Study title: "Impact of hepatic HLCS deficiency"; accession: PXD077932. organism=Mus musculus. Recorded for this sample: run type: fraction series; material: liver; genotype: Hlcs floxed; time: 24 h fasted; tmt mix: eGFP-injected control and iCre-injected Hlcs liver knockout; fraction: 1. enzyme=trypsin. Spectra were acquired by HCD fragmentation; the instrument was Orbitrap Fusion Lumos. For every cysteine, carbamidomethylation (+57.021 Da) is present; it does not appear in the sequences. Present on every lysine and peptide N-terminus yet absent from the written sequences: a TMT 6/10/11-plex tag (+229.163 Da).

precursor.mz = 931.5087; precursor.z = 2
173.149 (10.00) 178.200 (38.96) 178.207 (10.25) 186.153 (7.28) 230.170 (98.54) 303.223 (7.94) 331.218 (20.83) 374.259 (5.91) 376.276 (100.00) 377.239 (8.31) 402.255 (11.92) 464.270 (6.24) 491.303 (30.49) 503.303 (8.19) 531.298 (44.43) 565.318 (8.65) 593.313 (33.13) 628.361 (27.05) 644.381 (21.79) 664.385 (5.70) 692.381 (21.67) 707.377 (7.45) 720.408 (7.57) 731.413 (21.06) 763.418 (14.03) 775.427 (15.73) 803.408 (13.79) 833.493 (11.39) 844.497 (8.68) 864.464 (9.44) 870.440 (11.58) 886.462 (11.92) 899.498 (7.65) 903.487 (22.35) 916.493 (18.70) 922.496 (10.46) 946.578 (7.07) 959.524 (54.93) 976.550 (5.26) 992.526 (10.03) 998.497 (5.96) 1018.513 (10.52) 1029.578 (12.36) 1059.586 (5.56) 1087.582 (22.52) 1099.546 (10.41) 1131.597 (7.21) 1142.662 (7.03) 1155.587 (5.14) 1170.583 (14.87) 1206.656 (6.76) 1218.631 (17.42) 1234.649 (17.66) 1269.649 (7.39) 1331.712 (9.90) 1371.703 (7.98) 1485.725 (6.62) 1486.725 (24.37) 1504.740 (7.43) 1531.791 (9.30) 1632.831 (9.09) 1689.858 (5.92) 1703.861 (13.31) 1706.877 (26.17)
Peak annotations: 376.28 y1, 491.30 y2, 628.36 y3, 775.43 y4, 903.49 y5, 1018.51 y6, 1131.60 y7, 1218.63 y8, 1331.71 y9, 1531.79 y11, 331.22 b1, 402.26 b2, 531.30 b3, 644.38 b4, 731.41 b5, 844.50 b6, 959.52 b7, 1087.58 b8, 1234.65 b9, 1371.70 b10, 1486.73 b11, 886.46 y5-NH3, 303.22 a1, 374.26 a2, 503.30 a3, 1059.59 a8, 1206.66 a9, 922.50 parent-H2O(2+), 230.17 intact tag
Proposed peptide: TAELSLDQFHDK
Confidence in the match: 99%
Runners-up: none found
Chemical formula: C77[13C]8H134N18[15N]2O26; Calculated mass: 1860.9987 Da; Mass error: +2.2 ppm; Neutral mass: 1861.003 Da